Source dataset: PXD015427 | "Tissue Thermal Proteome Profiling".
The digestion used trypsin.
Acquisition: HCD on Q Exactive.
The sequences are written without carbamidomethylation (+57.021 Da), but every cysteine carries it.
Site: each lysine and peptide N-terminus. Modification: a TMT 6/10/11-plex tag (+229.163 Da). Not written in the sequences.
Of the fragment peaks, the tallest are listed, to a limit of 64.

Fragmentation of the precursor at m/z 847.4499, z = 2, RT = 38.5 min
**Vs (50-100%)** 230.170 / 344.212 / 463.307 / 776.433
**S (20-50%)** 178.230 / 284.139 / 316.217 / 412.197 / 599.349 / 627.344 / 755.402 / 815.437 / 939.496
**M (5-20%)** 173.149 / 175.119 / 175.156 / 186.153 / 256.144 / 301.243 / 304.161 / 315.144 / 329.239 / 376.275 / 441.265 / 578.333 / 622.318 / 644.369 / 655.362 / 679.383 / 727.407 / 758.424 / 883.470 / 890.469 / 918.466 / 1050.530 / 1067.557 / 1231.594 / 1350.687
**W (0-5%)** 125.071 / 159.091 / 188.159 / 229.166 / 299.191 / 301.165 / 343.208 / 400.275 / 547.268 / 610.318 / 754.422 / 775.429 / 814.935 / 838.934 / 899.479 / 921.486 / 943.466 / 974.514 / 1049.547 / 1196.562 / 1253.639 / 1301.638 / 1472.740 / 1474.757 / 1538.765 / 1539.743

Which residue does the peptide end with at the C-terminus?
Lysine, symbol K.

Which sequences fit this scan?
NPWQYPTDSK 99%

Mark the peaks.
159.09	imm(W)
230.17	intact tag
256.14	internal PW-CO
284.14	internal PW
315.14	internal WQ
316.22	a1
344.21	b1
376.28	y1
412.20	internal PWQ
441.27	b2
463.31	y2
578.33	y3
599.35	a3
610.32	b3-NH3
627.34	b3
679.38	y4
727.41	a4
755.40	b4
758.42	y5-H2O
776.43	y5
838.93	p-NH3^2
890.47	a5
918.47	b5
921.49	y6-H2O
939.50	y6
1049.55	y7-H2O
1050.53	y7-NH3
1067.56	y7
1231.59	b8
1253.64	y8
1350.69	y9

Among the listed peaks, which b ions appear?
b1, b2, b3, b4, b5 and b8.